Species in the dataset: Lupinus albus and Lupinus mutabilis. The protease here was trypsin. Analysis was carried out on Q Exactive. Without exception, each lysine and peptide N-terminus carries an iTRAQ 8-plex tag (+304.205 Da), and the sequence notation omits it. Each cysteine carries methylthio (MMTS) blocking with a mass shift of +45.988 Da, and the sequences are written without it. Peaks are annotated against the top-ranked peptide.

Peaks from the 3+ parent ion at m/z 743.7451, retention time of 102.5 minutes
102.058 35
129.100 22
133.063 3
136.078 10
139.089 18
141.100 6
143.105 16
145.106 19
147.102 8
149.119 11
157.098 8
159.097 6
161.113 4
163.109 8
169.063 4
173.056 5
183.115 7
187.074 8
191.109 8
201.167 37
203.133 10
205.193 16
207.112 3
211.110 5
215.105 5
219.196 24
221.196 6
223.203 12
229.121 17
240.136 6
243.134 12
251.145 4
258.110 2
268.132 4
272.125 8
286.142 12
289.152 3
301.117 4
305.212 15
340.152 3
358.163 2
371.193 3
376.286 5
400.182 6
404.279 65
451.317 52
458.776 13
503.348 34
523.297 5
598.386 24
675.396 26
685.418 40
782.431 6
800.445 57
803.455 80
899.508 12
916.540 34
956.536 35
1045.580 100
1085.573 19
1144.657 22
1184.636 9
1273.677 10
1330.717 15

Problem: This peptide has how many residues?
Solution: 15 residues long.

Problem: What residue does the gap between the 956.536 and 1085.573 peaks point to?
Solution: The spacing comes out at 129.037. That corresponds to glutamate (E), residue mass 129.043.

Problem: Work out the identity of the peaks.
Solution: {"451.317": "y1", "598.386": "y2", "685.418": "y3", "800.445": "y4", "899.508": "y5", "956.536": "y6", "1085.573": "y7", "1184.636": "y8", "404.279": "b1", "503.348": "b2", "675.396": "b4", "803.455": "b5", "916.540": "b6", "1045.580": "b7", "1144.657": "b8", "1273.677": "b9", "1330.717": "b10", "782.431": "y4-H2O", "376.286": "a1", "129.100": "internal VG-CO", "157.098": "internal VG", "173.056": "internal GD", "243.134": "internal LE", "272.125": "internal VGD", "340.152": "internal EVE-H2O", "358.163": "internal EVE", "371.193": "internal QLE", "400.182": "internal VGDQ", "305.212": "intact tag"}

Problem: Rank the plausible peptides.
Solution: VVGDQLEVEGVDSFK, 0.99

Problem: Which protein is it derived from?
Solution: Putative transaldolase (Lalb_Chr04g0257301, A0A6A5M577, Lupinus albus), residues 403 to 417; the same sequence is also encoded elsewhere (other genes: 1).

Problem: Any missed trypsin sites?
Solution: Missed sites: 0.

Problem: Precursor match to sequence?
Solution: Theoretical m/z 743.7456; mass error -0.7 ppm.

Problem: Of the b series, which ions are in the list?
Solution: b1, b2, b4, b5, b6, b7, b8, b9 and b10.